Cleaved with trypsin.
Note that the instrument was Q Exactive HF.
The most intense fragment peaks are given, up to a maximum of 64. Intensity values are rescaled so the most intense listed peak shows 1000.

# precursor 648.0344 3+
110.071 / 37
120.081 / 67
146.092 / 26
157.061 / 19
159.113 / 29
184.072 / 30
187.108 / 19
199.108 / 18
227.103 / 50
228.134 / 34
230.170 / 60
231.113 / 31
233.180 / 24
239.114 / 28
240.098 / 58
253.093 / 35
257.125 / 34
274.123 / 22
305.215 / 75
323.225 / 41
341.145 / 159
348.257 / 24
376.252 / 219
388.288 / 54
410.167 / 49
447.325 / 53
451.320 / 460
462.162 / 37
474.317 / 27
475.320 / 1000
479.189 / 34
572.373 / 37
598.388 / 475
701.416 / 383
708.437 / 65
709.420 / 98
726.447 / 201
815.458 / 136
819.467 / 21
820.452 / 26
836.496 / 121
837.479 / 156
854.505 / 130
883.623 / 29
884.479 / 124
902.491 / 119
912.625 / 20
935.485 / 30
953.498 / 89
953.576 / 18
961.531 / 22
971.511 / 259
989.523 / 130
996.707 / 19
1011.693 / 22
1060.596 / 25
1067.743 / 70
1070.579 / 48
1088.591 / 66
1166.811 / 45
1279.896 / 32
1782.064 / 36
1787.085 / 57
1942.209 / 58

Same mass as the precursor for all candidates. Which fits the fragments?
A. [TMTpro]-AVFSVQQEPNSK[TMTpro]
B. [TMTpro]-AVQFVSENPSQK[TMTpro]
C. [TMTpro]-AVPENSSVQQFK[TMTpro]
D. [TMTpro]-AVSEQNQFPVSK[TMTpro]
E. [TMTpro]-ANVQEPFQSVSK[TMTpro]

Answer: C ([TMTpro]-AVPENSSVQQFK[TMTpro]). Tally of matched b and y ions: 4 for A, 3 for B, 13 for C, 4 for D and 2 for E.

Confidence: very strong
Annotation: b2+ at 475.320; y2+ at 598.388; y1+ at 451.320; b4+ at 701.416; b7-H2O+ at 971.511; b1+ at 376.252; y3+ at 726.447; int(PEN) at 341.145; y4-NH3+ at 837.479; b5+ at 815.458; b7+ at 989.523; y4+ at 854.505; b6-H2O+ at 884.479; y4-H2O+ at 836.496; b6+ at 902.491; y3-NH3+ at 709.420; tag ion at 305.215; Imm-F at 120.081; b8+ at 1088.591; y3-H2O+ at 708.437; a2+ at 447.325; int(PE) at 227.103; b8-H2O+ at 1070.579; b3+ at 572.373; int(VQ) at 228.134; int(QQ) at 257.125; int(SV-CO) at 159.113; a8+ at 1060.596; a1+ at 348.257; a7+ at 961.531; int(SV) at 187.108; y5+ at 953.576; int(PE-CO) at 199.108